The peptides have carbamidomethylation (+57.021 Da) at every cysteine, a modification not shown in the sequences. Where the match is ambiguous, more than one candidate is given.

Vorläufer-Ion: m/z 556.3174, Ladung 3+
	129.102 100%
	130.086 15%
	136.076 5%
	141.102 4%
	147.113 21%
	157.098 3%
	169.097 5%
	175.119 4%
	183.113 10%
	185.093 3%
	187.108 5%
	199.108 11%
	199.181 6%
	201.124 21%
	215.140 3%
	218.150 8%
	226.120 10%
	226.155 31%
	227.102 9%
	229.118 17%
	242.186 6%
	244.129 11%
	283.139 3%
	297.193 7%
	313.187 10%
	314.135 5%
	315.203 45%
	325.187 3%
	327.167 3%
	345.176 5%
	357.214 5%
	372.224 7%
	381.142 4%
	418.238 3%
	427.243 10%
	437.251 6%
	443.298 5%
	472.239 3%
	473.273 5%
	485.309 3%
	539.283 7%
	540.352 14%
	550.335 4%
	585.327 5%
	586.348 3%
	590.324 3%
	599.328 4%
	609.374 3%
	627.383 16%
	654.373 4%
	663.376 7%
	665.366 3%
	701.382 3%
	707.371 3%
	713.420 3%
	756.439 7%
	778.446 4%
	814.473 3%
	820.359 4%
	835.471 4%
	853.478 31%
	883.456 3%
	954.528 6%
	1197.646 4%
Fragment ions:
y1 +K	147.113
y2 +A	218.150
y3 +P	315.203
y4 +K	443.298
y5 +P	540.352
y6 +S	627.383
y8 +PE	853.478
y8++	427.243
y9 +T	954.528
y11 +DK	1197.646
y11++	599.328
y12++ +K	663.376
b2 +LD	229.118
b5 +IKD	585.327
b6 +K	713.420
b6++	357.214
b7 +T	814.473
y1-H2O	129.102
y1-NH3	130.086
y3-H2O	297.193
y6-H2O	609.374
y8-H2O	835.471
y8-H2O++	418.238
y11-H2O++	590.324
y12-H2O++	654.373
a2	201.124
PA-CO internal	141.102
SP-CO internal	157.098
PA internal	169.097
SP internal	185.093
TP internal	199.108
PK internal	226.155
PE internal	227.102
IK internal	242.186
KD internal	244.129
SPK internal	313.187
PES internal	314.135
DKT-H2O internal	327.167
DKT internal	345.176
KDK internal	372.224
DIKD internal	472.239
KDKT internal	473.273
IKDK internal	485.309
PESPK internal	539.283
Putative peptide: LDIKDKTPESPKPAK (prob. 99%)
Modifications: none
Explained intensity: 84%
Backbone bonds with an ion: 12 of 14
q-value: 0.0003
Protein: Chemotaxis protein CheA (cheA, F7IW68)
Position in protein: 272-286
Species: Treponema denticola
Observed mass: 1665.930 Da
Order not fixed by the main ion series: L1-D2, P8-E9

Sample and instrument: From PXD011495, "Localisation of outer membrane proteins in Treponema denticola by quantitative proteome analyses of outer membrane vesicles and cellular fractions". The sample material stems from Treponema denticola ATCC 35405. The sample: strain: ATCC 35405. The proteins were cleaved with trypsin. Acquisition: HCD on Q Exactive.